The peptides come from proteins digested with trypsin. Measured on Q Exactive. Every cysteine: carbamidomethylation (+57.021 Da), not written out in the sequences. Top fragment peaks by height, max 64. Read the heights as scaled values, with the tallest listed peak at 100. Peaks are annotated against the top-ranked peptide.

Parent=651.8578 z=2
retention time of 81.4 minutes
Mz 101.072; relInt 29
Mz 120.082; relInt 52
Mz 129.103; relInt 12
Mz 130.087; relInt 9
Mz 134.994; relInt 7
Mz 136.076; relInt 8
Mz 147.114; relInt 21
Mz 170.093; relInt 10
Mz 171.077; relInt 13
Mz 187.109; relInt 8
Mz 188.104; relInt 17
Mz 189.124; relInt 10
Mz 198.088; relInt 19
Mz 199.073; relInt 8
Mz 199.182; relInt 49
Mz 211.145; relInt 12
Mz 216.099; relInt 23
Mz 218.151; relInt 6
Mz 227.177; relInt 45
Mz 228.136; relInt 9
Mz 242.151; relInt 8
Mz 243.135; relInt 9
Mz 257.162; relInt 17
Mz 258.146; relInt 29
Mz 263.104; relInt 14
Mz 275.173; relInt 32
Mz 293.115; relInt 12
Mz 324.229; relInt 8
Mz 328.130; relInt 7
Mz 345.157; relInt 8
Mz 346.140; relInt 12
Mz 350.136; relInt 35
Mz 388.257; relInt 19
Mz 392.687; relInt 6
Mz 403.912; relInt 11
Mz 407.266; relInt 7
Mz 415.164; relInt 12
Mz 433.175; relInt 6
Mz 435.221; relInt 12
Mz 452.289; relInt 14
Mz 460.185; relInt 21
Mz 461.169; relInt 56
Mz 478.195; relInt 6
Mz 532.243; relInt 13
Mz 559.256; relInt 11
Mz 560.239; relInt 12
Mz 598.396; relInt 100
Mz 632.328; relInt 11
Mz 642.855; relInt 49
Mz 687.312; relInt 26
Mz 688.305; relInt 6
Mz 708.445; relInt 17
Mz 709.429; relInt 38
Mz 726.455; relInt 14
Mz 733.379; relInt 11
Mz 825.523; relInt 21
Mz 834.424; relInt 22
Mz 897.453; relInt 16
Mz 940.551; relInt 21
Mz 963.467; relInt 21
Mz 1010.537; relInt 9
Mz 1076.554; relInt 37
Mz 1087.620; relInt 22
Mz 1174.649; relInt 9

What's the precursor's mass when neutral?
Using (m/z − 1.00728) × 2, the mass is 1301.701 Da.

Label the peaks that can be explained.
{"a1": 101.072, "F immonium": 120.082, "y1-H2O": 129.103, "y1-NH3": 130.087, "y1": 147.114, "a2": 188.104, "b2-H2O": 198.088, "b2-NH3": 199.073, "PL internal": 211.145, "b2": 216.099, "VQ internal": 228.136, "IQ internal": 242.151, "y2-H2O": 257.162, "y2-NH3": 258.146, "FD internal": 263.104, "y2": 275.173, "PLI internal": 324.229, "b3-H2O": 345.157, "b3-NH3": 346.140, "SFD internal": 350.136, "y3": 388.257, "QPLI internal": 452.289, "b4-H2O": 460.185, "b4-NH3": 461.169, "b4": 478.195, "b5-H2O": 559.256, "b5-NH3": 560.239, "y5": 598.396, "prec-H2O^2": 642.855, "b6-H2O": 687.312, "y6-NH3": 709.429, "y6": 726.455, "y7": 825.523, "b8-H2O": 897.453, "y8": 940.551, "b9-H2O": 1010.537, "y9": 1087.620, "y10": 1174.649}

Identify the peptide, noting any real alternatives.
QSFDVQPLIQK (prob. 0.99)
Probably mixed in: ILLETTGIEDAK [z=2] - y2 218.151, b2 227.177, y6 632.328, y7 733.379, y8 834.424, y9 963.467, y10 1076.554